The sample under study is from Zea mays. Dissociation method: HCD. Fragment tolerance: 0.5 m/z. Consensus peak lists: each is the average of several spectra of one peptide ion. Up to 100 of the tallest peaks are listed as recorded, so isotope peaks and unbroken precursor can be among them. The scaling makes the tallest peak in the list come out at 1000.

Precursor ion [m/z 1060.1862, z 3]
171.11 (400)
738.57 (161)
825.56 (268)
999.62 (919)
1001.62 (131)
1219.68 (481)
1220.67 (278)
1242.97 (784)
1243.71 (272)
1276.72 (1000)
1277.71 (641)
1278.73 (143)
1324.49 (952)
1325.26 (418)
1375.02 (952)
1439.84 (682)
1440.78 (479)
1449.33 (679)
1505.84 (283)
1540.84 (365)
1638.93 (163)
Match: AVIFTYNSVDRDGTVTYGGYSSSVVVHER - 90%
Theoretical neutral mass: 3177.5367 Da
Share of listed intensity explained: 82%
Order not fixed by the main ion series: A1-V2, I3-F4, N7-V15, G19-Y20, V24-R29
Ion assignments:
b2: 171.11
y6: 738.57
y7: 825.56
y9: 999.62
y11: 1219.68
y11 iso1: 1220.67
y23²⁺: 1242.97
y12: 1276.72
y12 iso1: 1277.71
y24²⁺: 1324.49
y25²⁺: 1375.02
y13: 1439.84
y13 iso1: 1440.78
y14: 1540.84
b15: 1638.93